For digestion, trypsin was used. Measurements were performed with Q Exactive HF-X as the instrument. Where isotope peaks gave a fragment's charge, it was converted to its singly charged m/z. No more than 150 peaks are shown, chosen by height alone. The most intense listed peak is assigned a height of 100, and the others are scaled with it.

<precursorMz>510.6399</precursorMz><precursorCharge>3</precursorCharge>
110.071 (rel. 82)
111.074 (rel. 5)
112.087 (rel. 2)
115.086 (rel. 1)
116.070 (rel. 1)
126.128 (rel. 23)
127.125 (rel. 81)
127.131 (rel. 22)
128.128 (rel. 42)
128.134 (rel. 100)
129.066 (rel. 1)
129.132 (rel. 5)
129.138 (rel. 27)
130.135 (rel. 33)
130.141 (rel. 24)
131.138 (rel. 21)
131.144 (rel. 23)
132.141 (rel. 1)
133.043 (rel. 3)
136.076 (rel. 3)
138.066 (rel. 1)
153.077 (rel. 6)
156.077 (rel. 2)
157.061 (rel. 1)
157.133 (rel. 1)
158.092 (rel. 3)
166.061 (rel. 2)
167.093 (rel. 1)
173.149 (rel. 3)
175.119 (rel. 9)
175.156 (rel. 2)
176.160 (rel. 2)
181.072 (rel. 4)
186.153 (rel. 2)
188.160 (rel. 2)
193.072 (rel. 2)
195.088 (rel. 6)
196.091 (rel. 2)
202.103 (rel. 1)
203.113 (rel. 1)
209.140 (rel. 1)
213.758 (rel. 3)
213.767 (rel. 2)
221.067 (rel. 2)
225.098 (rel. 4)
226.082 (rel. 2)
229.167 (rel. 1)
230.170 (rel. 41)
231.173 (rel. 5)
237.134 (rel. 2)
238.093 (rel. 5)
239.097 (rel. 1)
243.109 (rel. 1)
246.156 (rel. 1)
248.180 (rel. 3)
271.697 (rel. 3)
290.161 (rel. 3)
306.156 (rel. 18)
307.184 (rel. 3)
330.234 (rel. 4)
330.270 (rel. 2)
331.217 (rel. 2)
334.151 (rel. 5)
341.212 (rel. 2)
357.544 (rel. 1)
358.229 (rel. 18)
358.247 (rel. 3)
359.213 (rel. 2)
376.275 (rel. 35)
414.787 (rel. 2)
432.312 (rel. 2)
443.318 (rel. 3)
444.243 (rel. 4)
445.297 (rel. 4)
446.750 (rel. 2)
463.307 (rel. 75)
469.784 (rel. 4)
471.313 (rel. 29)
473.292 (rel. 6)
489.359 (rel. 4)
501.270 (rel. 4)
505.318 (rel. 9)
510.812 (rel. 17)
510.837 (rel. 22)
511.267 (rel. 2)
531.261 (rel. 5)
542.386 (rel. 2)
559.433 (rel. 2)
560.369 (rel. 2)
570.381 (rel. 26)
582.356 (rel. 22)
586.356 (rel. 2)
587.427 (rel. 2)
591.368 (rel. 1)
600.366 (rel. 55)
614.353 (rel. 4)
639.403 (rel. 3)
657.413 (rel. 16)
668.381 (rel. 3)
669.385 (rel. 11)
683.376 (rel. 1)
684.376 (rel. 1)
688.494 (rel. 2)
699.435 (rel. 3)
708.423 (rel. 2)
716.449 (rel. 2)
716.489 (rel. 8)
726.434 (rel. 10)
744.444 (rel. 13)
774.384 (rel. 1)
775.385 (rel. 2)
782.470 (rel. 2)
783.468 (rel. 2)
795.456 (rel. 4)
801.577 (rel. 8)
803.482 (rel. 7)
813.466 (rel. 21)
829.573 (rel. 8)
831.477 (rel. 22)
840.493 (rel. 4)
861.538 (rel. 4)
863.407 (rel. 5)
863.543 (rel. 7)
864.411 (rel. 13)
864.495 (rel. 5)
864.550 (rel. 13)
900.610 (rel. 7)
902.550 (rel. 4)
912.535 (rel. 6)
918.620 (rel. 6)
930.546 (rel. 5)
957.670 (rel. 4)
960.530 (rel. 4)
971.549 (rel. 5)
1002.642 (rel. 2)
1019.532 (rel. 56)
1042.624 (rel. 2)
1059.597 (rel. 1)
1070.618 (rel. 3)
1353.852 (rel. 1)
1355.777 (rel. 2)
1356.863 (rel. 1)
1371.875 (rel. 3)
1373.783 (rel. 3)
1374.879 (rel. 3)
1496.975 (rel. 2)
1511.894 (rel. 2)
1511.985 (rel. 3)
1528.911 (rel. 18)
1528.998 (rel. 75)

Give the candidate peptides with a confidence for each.
(+229.16)-QLVSSSVHSK(+229.16)
Confidence: 99%
Competing matches: none in contention

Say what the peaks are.
128.134 → tag reporter
110.071 → immonium H
127.125 → tag reporter
463.307 → y2
600.366 → y3
128.128 → tag reporter
230.170 → intact tag
376.275 → y1
130.135 → tag reporter
471.313 → b2
129.138 → tag reporter
570.381 → b3
130.141 → tag reporter
126.128 → tag reporter
131.144 → tag reporter
831.477 → b6
127.131 → tag reporter
582.356 → y3-H2O
813.466 → b6-H2O
131.138 → tag reporter
358.229 → b1
657.413 → b4
744.444 → b5
726.434 → b5-H2O
803.482 → a6
912.535 → b7-H2O
231.173 → intact tag M+1
930.546 → b7
129.132 → tag reporter
111.074 → immonium H M+1
960.530 → y7
225.098 → internal HS
330.234 → a1
445.297 → y2-H2O
902.550 → a7
639.403 → b4-H2O
443.318 → a2
699.435 → y4
237.134 → internal VH
341.212 → y4-H2O^2+
542.386 → a3
716.449 → a5
132.141 → tag reporter M+1
209.140 → internal VH-CO
1059.597 → y8

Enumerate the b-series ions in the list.
b1, b2, b3, b4, b5, b6 and b7.

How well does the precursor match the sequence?
The calculated value is m/z 510.6399, and the resulting error is 0.0 ppm.